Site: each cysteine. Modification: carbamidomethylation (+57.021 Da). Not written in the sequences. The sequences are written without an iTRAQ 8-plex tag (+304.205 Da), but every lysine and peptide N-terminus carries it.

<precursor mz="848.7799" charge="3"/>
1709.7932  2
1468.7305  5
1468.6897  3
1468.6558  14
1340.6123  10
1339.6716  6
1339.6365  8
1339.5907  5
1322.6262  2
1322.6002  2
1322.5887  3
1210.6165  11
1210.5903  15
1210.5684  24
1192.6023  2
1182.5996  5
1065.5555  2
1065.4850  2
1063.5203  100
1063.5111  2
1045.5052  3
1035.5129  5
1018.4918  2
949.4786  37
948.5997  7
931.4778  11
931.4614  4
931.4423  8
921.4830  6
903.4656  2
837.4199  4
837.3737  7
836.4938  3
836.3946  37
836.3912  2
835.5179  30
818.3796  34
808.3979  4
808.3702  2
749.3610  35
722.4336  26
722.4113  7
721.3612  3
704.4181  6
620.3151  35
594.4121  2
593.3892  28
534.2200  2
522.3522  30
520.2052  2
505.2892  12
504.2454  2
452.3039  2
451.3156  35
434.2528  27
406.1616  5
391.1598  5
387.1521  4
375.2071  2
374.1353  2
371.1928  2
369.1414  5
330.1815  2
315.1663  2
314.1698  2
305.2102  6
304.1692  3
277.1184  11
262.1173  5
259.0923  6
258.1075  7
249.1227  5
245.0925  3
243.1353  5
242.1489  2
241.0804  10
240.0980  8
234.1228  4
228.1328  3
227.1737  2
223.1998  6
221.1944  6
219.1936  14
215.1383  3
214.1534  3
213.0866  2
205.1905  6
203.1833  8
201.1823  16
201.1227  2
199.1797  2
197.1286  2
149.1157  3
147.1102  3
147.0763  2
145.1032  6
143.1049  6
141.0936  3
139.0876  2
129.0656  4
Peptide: EADESLNFEEQILEAAK (prob. 0.99)
Mods: only the fixed ones | Molecular formula: C97[13C]14H178N26[15N]2O39 | Monoisotopic mass: 2543.3216 Da | Intensity explained: 73% | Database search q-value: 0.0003 | Taxon: Felis catus
Marked peaks:
199.1797 internal IL-CO
201.1227 internal SL
214.1534 internal QI-CO
215.1383 internal LE-CO
227.1737 internal IL
228.1328 internal LN
234.1228 internal NF-CO
240.0980 internal EQ-H2O
241.0804 internal EE-H2O
242.1489 internal QI
243.1353 internal LE
249.1227 internal FE-CO
258.1075 internal EQ
259.0923 internal EE
262.1173 internal NF
277.1184 internal FE
305.2102 cleaved tag
314.1698 internal LEA
315.1663 internal SLN
369.1414 internal EEQ-H2O
371.1928 internal EQI
387.1521 internal EEQ
391.1598 internal NFE
406.1616 internal FEE
434.2528 b_1
451.3156 y_1
504.2454 internal LNFE
505.2892 b_2
520.2052 internal NFEE
522.3522 y_2
534.2200 internal FEEQ
593.3892 y_3
620.3151 b_3
704.4181 y_4-H2O
721.3612 a_4
722.4336 y_4
749.3610 b_4
808.3979 a_5
818.3796 b_5-H2O
835.5179 y_5
836.3946 b_5
921.4830 a_6
931.4614 b_6-H2O
948.5997 y_6
949.4786 b_6
1045.5052 b_7-H2O
1063.5203 b_7
1182.5996 a_8
1192.6023 b_8-H2O
1210.5903 b_8
1322.6002 b_9-NH3
1339.6365 b_9
1468.6897 b_10
1709.7932 b_12

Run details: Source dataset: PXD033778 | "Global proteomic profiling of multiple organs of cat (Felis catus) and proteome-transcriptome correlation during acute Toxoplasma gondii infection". The analysed material came from Felis catus. Conditions of this sample: time: 7 days post-infection. Digestion protease: trypsin. The instrument in this experiment was TripleTOF 5600.